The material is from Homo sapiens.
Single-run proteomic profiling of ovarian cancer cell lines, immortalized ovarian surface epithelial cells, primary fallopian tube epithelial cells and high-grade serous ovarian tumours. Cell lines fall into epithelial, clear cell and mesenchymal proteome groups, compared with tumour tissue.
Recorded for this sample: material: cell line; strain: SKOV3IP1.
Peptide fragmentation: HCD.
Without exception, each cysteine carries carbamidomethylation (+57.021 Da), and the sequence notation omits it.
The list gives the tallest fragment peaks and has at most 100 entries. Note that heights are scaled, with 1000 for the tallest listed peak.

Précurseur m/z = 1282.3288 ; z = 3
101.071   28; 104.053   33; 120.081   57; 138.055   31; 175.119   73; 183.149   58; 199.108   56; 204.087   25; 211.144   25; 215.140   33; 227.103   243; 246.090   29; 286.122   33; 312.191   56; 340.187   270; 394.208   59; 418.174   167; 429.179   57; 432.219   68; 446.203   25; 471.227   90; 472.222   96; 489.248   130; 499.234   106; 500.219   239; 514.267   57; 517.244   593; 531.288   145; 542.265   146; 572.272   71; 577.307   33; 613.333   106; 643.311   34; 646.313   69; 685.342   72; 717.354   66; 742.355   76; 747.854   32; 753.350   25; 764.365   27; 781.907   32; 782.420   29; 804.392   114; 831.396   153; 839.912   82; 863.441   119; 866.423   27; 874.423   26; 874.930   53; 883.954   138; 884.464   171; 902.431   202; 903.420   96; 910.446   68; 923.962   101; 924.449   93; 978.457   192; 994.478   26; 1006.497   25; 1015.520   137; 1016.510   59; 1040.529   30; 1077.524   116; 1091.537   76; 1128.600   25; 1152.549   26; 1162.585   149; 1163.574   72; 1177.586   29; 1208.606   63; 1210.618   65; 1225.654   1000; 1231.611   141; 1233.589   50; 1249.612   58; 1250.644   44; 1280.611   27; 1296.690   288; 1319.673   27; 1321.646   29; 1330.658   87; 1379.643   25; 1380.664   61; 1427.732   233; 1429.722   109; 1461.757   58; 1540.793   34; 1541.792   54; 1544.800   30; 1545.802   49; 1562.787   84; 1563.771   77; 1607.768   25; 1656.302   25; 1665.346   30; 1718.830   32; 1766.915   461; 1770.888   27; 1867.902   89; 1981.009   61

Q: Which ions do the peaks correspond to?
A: 175.119 y1 +R, 432.219 y3 +QE, 531.288 y4 +V, 646.313 y5 +D, 717.354 y6 +A, 831.396 y7 +N, 902.431 y8 +A, 1015.520 y9 +L, 1128.600 y10 +I, 1225.654 y11 +P, 613.333 y11^2, 1296.690 y12 +A, 1427.732 y13 +M, 1766.915 y16 +PEI, 883.954 y16^2, 418.174 b4, 517.244 b5 +V, 685.342 b7 +PA, 742.355 b8 +G, 910.446 b10 +PA, 1152.549 b13 +GGQ, 1280.611 b14 +Q, 1607.768 b17 +VDL, 514.267 y4-NH3, 286.122 b3-H2O, 499.234 b5-H2O, 500.219 b5-NH3, 489.248 a5, 183.149 PI-CO internal, 199.108 TP internal, 211.144 PI internal, 215.140 LT internal, 227.103 PE internal, 246.090 MN internal, 312.191 LTP internal, 340.187 PEI internal, 394.208 PAGPA internal, 471.227 PEIM internal, 542.265 PEIMA internal, 101.071 imm(Q), 104.053 imm(M)

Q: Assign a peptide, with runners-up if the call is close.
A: ATMNVPAGPAGGQQVDLASVLTPEIMAPILANADVQER
P(correct): 99%
Competing matches: -